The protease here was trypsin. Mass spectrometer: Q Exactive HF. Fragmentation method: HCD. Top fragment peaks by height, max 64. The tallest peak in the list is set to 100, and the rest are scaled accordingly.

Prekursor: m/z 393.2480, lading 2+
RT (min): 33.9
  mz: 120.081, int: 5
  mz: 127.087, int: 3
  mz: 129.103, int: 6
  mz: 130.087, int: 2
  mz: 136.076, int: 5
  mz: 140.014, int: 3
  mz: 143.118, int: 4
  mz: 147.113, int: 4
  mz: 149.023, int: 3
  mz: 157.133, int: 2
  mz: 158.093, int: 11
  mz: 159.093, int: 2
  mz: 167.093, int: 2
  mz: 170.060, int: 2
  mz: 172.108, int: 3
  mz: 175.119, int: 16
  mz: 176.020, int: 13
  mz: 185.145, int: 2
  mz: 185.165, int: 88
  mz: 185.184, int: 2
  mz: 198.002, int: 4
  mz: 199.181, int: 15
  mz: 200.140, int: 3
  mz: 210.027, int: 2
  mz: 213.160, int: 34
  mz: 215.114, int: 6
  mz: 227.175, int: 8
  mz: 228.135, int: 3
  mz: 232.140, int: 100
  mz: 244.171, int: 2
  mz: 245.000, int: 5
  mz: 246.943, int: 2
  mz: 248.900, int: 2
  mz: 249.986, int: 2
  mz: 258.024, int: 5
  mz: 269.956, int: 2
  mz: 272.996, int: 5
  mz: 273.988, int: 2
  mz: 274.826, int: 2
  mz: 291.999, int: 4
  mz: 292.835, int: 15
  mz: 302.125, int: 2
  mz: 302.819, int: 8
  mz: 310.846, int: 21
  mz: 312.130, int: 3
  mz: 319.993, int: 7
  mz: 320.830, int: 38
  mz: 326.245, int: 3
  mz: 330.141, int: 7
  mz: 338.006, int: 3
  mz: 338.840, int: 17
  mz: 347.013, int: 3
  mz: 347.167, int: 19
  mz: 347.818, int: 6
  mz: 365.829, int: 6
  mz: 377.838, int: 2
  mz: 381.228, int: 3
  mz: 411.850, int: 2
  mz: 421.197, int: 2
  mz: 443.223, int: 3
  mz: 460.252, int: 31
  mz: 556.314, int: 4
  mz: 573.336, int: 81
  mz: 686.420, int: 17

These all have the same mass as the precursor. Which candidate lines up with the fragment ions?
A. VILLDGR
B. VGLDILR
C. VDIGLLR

Choice A, VILLDGR. Number of matched b and y ions: 8 for A, 2 for B and 2 for C.

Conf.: confident, 98%
Assignments:
- y1-NH3, 158.093
- y1, 175.119
- a2, 185.165
- int IL-CO, 199.181
- b2, 213.160
- y2-NH3, 215.114
- int IL, 227.175
- y2, 232.140
- b3, 326.245
- y3-NH3, 330.141
- y3, 347.167
- y4-NH3, 443.223
- y4, 460.252
- y5-NH3, 556.314
- y5, 573.336
- y6, 686.420